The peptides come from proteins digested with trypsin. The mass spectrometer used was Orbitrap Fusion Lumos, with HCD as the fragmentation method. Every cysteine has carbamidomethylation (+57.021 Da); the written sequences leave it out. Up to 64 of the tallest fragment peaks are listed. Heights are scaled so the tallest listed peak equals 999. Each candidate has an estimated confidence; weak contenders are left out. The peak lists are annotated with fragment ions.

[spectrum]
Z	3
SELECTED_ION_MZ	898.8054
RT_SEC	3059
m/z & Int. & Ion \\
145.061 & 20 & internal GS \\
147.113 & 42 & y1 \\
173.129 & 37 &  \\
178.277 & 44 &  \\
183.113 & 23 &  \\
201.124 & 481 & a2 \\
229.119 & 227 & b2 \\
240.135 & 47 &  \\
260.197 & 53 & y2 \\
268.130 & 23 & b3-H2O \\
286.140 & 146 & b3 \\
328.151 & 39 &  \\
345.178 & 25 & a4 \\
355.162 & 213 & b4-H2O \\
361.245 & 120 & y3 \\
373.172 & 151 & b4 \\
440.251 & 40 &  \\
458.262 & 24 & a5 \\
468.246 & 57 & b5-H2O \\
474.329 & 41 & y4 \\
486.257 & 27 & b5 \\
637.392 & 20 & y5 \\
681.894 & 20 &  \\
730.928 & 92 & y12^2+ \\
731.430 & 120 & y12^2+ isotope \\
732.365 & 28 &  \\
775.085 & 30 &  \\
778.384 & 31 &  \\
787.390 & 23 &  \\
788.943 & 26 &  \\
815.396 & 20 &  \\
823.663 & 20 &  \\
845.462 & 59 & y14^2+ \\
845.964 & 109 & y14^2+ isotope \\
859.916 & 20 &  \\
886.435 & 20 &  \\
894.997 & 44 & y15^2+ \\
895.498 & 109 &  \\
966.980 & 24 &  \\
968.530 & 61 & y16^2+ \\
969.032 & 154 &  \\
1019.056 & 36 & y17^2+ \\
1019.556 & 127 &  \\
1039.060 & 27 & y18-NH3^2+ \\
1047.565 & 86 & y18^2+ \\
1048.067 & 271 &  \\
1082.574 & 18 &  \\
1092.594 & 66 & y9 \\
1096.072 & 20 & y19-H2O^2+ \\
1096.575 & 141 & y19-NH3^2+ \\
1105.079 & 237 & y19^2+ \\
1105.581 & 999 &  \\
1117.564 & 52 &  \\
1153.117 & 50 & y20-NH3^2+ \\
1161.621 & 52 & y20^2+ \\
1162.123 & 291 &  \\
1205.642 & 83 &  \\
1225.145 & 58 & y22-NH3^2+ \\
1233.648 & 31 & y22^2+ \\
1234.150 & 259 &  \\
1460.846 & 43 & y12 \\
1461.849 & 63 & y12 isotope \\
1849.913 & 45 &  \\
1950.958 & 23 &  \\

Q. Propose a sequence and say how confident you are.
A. DLGSLN(+0.98)GTFVNDVRIPEQTYITLK
Certainty: 0.90